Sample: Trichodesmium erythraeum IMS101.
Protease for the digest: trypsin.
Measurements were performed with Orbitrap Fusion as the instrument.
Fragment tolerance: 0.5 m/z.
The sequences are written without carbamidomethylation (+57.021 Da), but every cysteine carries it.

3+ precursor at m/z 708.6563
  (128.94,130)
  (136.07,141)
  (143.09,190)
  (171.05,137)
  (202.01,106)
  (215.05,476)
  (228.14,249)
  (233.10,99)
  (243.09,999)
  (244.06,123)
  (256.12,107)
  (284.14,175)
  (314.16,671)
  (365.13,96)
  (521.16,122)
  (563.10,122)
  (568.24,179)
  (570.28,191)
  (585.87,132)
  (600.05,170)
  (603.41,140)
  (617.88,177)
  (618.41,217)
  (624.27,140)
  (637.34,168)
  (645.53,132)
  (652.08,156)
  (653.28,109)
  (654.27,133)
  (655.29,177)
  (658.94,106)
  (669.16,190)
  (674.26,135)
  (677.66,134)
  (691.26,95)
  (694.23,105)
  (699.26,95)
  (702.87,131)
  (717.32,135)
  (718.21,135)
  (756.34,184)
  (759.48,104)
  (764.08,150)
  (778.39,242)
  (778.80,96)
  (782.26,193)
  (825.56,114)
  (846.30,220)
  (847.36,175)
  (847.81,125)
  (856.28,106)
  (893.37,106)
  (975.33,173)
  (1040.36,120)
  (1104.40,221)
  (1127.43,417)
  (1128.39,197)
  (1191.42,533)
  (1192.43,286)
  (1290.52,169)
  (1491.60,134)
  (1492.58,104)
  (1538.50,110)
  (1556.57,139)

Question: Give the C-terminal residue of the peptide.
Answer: The residue is lysine (K).

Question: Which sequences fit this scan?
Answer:
1. IEAVGVSNYSEEEM(ox)SQAHK 99%

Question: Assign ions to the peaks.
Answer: {"243.09": "b2", "314.16": "b3", "1191.42": "y10", "215.05": "a2", "1192.43": "y10 isotope", "778.39": "y13 2+", "1104.40": "y9", "846.30": "y7", "570.28": "y5", "284.14": "y2", "975.33": "y8", "136.07": "immonium Y", "717.32": "y6", "677.66": "y11 2+", "702.87": "precursor-H2O 3+", "856.28": "y15 2+", "699.26": "y6-H2O"}

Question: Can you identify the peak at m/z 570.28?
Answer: That peak, m/z 570.28, is y5: the last 5 residues (SQAHK), charge 1+.

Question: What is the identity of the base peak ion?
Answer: The signal at m/z 243.09 corresponds to b2, namely the first 2 residues (IE), charge 1+.

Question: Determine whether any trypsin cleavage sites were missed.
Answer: No.